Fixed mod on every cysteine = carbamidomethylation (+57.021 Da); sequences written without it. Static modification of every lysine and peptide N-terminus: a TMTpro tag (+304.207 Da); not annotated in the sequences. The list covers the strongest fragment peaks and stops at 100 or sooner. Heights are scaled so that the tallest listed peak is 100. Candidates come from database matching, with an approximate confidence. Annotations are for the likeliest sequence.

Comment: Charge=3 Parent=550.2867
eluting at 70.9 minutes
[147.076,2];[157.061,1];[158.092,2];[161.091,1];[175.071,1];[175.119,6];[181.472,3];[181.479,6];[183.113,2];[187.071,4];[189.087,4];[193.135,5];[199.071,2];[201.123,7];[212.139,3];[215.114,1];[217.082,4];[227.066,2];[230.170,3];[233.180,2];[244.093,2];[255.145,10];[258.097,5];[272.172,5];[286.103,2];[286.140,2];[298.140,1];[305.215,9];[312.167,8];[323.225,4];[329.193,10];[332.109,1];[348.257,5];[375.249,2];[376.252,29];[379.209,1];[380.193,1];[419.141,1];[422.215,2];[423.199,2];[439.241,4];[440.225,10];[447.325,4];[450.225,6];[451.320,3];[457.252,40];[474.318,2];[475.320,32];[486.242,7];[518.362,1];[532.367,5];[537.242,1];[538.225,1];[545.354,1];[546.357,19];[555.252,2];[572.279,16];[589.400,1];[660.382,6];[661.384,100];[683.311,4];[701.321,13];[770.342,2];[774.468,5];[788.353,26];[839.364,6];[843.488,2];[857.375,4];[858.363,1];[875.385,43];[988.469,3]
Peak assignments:
  661.384 b4
  875.385 y8
  457.252 y4
  475.320 b2
  376.252 b1
  788.353 y7
  546.357 b3
  572.279 y5
  701.321 y6
  329.193 y3
  440.225 y4-NH3
  255.145 y2-NH3
  305.215 cleaved tag
  312.167 y3-NH3
  201.123 int. IS
  175.119 y1
  348.257 a1
  272.172 y2
  774.468 b5
  187.071 int. AD
  439.241 y4-H2O
  189.087 int. SE-CO
  857.375 y8-H2O
  447.325 a2
  217.082 int. SE
  683.311 y6-H2O
  988.469 y9
  770.342 y7-H2O
  555.252 y5-NH3
  147.076 int. SS-CO
  199.071 int. SE-H2O
  158.092 y1-NH3
  286.140 int. VAD
  183.113 int. IS-H2O
  244.093 int. DQ
  843.488 b6-H2O
  175.071 int. SS
  157.061 int. SS-H2O
  518.362 a3
  419.141 int. SSED
  858.363 y8-NH3
  332.109 int. SED
Putative IDs:
1) AVADISSEDQGPR 99%
Modifications: only the fixed ones; Chemical formula: C62[13C]7H114N18[15N]2O26; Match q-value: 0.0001; Protein: Zinc fingers and homeoboxes protein 3 (Zhx3, Q8C0Q2); Taxon: Mus musculus; Precursor neutral mass: 1647.838 Da; Order taken from the database: none

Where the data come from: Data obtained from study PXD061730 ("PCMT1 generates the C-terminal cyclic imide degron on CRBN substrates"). The study's record names Homo sapiens and Mus musculus. Experimental condition: run type: fraction series; material: hippocampus; tmt channels: wild type and Crbn knockout mice (4 each); fraction: 7. The digest was prepared with trypsin. The mass spectrometer used was Orbitrap Eclipse, with HCD as the fragmentation method.